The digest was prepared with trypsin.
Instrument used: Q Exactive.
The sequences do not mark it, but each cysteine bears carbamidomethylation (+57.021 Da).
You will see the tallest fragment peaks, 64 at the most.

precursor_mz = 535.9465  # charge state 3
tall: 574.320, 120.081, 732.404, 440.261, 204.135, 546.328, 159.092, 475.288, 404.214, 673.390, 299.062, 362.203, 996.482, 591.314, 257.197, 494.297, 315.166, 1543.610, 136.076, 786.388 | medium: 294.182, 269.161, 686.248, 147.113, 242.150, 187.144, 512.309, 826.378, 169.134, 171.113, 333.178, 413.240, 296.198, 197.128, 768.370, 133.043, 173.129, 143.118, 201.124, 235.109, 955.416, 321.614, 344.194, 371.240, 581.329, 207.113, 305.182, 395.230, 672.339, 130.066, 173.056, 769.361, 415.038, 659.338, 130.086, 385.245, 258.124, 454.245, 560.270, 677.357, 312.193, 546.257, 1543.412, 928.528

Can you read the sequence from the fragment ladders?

The precursor ion at m/z 535.9465 carries charge 3+, so its neutral mass is 1604.818 Da.

y series, read from the C-terminus, beginning at water plus a proton (19.018):
y1 147.113: +128.095 = K
y2 204.135: +57.022 = G
y3 333.178: +129.043 = E
y4 404.214: +71.036 = A
y6 574.320: +170.106 = tentatively A + V, or G + L/I, order unknown
y7 673.390: +99.070 = V
Difference between MH+ and the last y ion: 932.43 = an unassigned stretch

Take a proton (1.007) as the start and read the b series from the N-terminus:
b? 312.193: +311.186 = an unassigned stretch
b? 413.240: +101.047 = T
b? 512.309: +99.069 = V
b? 672.339: +160.030 = C(+57.02)
b? 786.388: +114.049 = N

The complement of y 673.390 lies 147.05 from b 786.388: F

Reading, N- to C-terminus: <311.186>TVCNFV<170.106>AEGK (unresolved stretches are given as masses).

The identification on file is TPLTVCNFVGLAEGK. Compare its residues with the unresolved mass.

TPL weighs 311.185, for the gap of 311.186.
GL weighs 170.106, for the gap of 170.106.
Whole peptide: calculated 1604.823 Da, measured 1604.818.

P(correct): 99%
Assignments:
y1+	147.113
y2+	204.135
y3+	333.178
y4+	404.214
y6+	574.320
y7+	673.390
b3+	312.193
b4+	413.240
b5+	512.309
b6+	672.339
b7+	786.388
y1-NH3+	130.086
y3-H2O+	315.166
b3-H2O+	294.182
b4-H2O+	395.230
b5-H2O+	494.297
b7-H2O+	768.370
b7-NH3+	769.361
a2+	171.113
int GLA	242.150
F immonium	120.081
C(cam) immonium	133.043
Apparently also in the isolation window: VTIAYEPVWAIGTGK [z=3] - b2+ 201.124, y3+ 305.182, y4+ 362.203, b4+ 385.245, y5+ 475.288, y6+ 546.328, y7+ 732.404, y9+ 928.528